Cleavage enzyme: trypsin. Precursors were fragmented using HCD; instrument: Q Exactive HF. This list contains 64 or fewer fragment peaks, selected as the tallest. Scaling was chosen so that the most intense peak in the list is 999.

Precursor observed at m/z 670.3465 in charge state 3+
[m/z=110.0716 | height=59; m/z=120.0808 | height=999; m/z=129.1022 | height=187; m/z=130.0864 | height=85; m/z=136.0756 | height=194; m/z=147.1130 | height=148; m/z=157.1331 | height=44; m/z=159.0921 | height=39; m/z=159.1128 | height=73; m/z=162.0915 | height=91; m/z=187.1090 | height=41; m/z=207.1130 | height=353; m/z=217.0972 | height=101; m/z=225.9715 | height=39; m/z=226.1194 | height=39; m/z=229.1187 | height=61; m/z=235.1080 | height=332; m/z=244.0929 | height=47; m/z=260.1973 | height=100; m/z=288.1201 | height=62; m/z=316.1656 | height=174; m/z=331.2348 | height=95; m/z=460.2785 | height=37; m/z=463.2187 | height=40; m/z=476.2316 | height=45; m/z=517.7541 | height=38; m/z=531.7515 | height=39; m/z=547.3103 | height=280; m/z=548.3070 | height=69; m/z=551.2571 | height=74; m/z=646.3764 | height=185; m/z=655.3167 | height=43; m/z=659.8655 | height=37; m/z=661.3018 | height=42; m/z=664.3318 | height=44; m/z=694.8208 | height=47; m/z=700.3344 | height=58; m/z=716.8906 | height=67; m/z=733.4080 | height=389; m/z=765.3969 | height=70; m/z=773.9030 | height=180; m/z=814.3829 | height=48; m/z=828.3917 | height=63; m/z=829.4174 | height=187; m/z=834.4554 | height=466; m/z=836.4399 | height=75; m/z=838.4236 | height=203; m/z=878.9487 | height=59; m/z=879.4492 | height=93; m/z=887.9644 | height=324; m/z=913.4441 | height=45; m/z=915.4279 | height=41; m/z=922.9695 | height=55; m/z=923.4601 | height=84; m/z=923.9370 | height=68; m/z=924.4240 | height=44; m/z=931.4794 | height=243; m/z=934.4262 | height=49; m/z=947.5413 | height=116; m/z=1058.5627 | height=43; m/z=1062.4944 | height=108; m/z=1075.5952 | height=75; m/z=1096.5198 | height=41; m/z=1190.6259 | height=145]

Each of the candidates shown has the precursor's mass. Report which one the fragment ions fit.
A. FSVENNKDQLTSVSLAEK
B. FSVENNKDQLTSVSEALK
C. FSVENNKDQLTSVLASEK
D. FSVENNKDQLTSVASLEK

B

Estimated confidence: 99%
Peak labels: 147.1130 y1, 260.1973 y2, 331.2348 y3, 460.2785 y4, 547.3103 y5, 646.3764 y6, 733.4080 y7, 834.4554 y8, 947.5413 y9, 1075.5952 y10, 1190.6259 y11, 659.8655 y12^2, 716.8906 y13^2, 773.9030 y14^2, 838.4236 y15^2, 887.9644 y16^2, 931.4794 y17^2, 235.1080 b2, 463.2187 b4, 934.4262 b8, 1062.4944 b9, 531.7515 b9^2, 129.1022 y1-H2O, 130.0864 y1-NH3, 1058.5627 y10-NH3, 765.3969 y14-NH3^2, 829.4174 y15-H2O^2, 878.9487 y16-H2O^2, 879.4492 y16-NH3^2, 217.0972 b2-H2O, 316.1656 b3-H2O, 207.1130 a2, 159.1128 internal-SV-CO, 187.1090 internal-SV, 229.1187 internal-VE, 244.0929 internal-EN, 288.1201 internal-SEA, 120.0808 imm F